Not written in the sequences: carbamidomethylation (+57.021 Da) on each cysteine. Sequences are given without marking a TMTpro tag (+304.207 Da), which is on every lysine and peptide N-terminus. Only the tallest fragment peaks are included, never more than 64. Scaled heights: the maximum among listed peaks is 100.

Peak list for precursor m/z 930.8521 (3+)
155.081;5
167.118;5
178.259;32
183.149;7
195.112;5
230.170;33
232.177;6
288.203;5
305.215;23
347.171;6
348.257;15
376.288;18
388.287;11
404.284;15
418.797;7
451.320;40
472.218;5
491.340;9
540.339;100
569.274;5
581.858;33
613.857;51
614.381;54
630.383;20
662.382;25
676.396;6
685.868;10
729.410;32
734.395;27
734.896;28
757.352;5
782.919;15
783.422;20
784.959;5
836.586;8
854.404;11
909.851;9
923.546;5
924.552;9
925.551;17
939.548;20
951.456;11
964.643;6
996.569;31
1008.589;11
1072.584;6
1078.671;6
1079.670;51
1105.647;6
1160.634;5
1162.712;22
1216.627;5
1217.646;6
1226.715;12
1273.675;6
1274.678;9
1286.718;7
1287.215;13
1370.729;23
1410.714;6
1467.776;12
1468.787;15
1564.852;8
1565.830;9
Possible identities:
1. VKQDM(+15.99)PPPGGYGPIDYK - high
Modifications: oxidation on M5 | Molecular formula: C109[13C]21H203N23[15N]6O35S | Bond coverage: 13 of 16 | From protein: NADH dehydrogenase [ubiquinone] 1 alpha subcomplex subunit 13 (Ndufa13, Q9ERS2) | Position in protein: 6-22 | Species: Mus musculus
Ion assignments: 451.320 (y(1)) | 614.381 (y(2)) | 729.410 (y(3)) | 939.548 (y(5)) | 996.569 (y(6)) | 1273.675 (y(9)) | 1370.729 (y(10)) | 685.868 (y(10)^2+) | 1467.776 (y(11)) | 734.395 (y(11)^2+) | 782.919 (y(12)^2+) | 404.284 (b(1)) | 836.586 (b(2)) | 418.797 (b(2)^2+) | 964.643 (b(3)) | 1079.670 (b(4)) | 540.339 (b(4)^2+) | 1226.715 (b(5)) | 613.857 (b(5)^2+) | 662.382 (b(6)^2+) | 1162.712 (b(5)-CH4SO) | 376.288 (a(1)) | 155.081 (internal PG) | 167.118 (internal PP-CO) | 195.112 (internal PP) | 472.218 (internal PPGGY) | 569.274 (internal PPPGGY) | 676.396 (internal KQD) | 305.215 (whole tag) | 734.896 (y(11)^2+ isotope) | 783.422 (y(12)^2+ isotope) | 1468.787 (y(11) isotope)

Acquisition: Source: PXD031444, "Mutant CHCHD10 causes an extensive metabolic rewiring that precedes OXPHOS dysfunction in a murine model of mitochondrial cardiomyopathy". Organism(s): Mus musculus. Conditions of this sample: material: heart. The digestion used trypsin. The mass spectrometer used was Orbitrap Fusion Lumos, with HCD as the fragmentation method.